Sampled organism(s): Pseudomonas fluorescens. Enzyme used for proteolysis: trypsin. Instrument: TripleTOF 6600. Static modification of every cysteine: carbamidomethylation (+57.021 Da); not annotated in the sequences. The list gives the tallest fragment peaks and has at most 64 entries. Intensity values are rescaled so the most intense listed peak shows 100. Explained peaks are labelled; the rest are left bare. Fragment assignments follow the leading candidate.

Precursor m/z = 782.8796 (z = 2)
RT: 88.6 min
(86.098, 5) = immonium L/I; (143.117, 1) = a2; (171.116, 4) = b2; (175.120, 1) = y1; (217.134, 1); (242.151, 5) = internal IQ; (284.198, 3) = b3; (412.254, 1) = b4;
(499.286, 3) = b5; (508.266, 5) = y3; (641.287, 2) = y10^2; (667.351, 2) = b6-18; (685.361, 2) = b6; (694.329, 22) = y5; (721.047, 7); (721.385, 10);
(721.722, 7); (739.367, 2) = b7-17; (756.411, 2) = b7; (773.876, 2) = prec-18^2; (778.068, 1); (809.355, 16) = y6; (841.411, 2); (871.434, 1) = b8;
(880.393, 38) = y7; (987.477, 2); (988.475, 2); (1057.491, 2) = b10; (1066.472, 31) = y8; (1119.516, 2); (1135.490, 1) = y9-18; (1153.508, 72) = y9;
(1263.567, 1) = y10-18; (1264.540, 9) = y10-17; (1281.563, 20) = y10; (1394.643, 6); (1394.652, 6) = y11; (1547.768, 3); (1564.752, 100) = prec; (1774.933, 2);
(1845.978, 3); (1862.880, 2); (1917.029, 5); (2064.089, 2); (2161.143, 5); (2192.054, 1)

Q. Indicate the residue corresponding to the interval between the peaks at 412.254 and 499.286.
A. The spacing comes out at 87.032. That corresponds to serine (S), residue mass 87.032.

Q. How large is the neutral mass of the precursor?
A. The expression (m/z − 1.00728) × 2 evaluates to 1563.745 Da.

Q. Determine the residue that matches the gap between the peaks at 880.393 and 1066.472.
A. The interval measures 186.079 and matches tryptophan (W), residue mass 186.079.

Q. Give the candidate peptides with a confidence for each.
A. AVIQSWADGEWFR
Reliability: 99%
Further peaks fit a co-eluting peptide: STPFAAQVAAERAGQAALEYGLK (3+), giving y17 1774.93, y18 1845.98, y20 2064.09, y21 2161.14